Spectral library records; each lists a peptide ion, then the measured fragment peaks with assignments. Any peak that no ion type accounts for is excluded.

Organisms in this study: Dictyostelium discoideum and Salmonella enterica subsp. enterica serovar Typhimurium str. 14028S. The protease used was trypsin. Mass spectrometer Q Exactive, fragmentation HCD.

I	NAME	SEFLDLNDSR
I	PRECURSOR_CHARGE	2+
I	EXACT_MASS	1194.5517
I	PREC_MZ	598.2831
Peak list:
102.055;9.8 imm(E)
120.080;100.0 imm(F)
175.119;14.5 y1
189.086;33.8 a2
217.081;46.0 b2
262.149;33.4 y2
346.138;7.9 b3-18
364.145;11.4 b3
376.186;8.7 FLD internal
604.301;15.0 y5
719.330;52.7 y6
832.412;29.8 y7
979.467;11.8 y8
Probability: 99%

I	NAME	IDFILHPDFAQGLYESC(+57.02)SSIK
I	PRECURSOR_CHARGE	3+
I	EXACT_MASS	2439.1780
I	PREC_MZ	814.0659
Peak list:
101.071;19.3 imm(Q)
110.071;20.5 imm(H)
120.081;56.5 imm(F)
129.102;12.1 y1-18
136.075;66.7 imm(Y)
143.117;14.5 GL-28 internal
147.112;17.0 y1
171.113;5.0 GL internal
201.123;18.7 a2
229.117;27.7 b2
251.150;3.6 LH internal
260.196;11.2 y2
261.157;4.5 FI internal
265.117;11.2 YE-28 internal
293.112;14.6 YE internal
347.228;6.8 y3
358.171;4.1 b3-18
376.183;18.5 b3
434.260;6.8 y4
489.269;5.4 b4
594.286;4.1 y5
677.833;11.8 b12^2+
681.321;61.2 y6
739.408;25.7 b6
792.356;5.7 y7-18
810.363;59.5 y7
910.918;3.5 y16-18^2+
911.406;3.6 y16-17^2+
951.488;4.3 b8
973.425;100.0 y8
1086.498;10.6 y9
1106.536;5.5 y19^2+
1141.597;4.0 a10
1143.534;33.1 y10
1164.040;4.0 y20^2+
1169.598;20.5 b10
1354.673;29.5 b12
Probability: 99%

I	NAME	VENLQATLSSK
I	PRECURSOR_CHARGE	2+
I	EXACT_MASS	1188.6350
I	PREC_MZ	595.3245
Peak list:
101.071;14.5 imm(Q)
102.055;12.0 imm(E)
129.102;31.6 y1-18
130.086;17.8 y1-17
147.112;30.8 y1
200.139;35.6 NL-28 internal
201.123;100.0 a2
228.134;16.7 NL internal
229.117;86.1 b2
234.144;28.9 y2
244.093;14.3 EN internal
321.177;27.2 y3
343.160;51.7 b3
434.261;11.7 y4
456.243;11.9 b4
535.308;22.9 y5
606.344;55.7 y6
717.377;30.2 y7-17
734.399;60.7 y7
847.488;22.3 y8
944.499;9.4 y9-17
961.528;59.5 y9
1090.561;13.0 y10
Probability: 99%